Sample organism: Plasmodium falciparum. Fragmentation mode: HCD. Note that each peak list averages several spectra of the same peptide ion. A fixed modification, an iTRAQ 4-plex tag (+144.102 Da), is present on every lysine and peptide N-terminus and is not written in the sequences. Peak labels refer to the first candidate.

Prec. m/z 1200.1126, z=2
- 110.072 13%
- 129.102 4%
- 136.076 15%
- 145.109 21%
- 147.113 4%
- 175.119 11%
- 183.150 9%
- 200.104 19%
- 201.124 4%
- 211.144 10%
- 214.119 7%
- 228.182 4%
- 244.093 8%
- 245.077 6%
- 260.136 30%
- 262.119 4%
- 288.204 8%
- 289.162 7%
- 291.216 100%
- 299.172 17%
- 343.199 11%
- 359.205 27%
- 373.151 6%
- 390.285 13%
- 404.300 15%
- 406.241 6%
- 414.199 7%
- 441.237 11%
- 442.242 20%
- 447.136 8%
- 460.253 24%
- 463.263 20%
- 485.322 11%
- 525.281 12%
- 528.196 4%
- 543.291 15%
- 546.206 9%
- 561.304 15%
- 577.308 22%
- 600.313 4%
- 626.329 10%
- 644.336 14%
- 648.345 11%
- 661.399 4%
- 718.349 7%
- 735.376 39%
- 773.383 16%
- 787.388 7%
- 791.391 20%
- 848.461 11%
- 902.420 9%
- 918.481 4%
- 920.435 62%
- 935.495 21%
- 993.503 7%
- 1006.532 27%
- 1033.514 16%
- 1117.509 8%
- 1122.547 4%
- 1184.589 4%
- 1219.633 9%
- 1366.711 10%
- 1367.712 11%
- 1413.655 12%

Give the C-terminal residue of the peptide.
Lysine, written K.

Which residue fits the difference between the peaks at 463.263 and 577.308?
Here the gap is 114.045, a match for asparagine (N) with its residue mass of 114.043.

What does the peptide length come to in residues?
The peptide is 20 residues long.

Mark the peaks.
y1	291.216
b7	920.435
y6	735.376
b1	260.136
b2	359.205
y9	1006.532
b3	460.253
y4	577.308
cleaved tag	145.109
y8	935.495
b3-H2O	442.242
b6	791.391
y3	463.263
b6-H2O	773.383
b8	1033.514
b4-H2O	543.291
b4	561.304
b5-H2O	644.336
y5	648.345
y12 isotope	1367.712
y7	848.461
y12	1366.711
y11	1219.633
b7-H2O	902.420
y6-NH3	718.349
int(NV)	214.119
y2	406.241
int(FN)	262.119
int(VT)	201.124

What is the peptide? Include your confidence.
DVTTTEEIFNVASISANGDK [99%]

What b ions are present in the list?
b1, b2, b3, b4, b6, b7 and b8.

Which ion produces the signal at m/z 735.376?
That peak, m/z 735.376, is y6: the last 6 residues (SANGDK), charge 1+.

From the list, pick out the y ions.
y1, y2, y3, y4, y5, y6, y7, y8, y9, y11 and y12.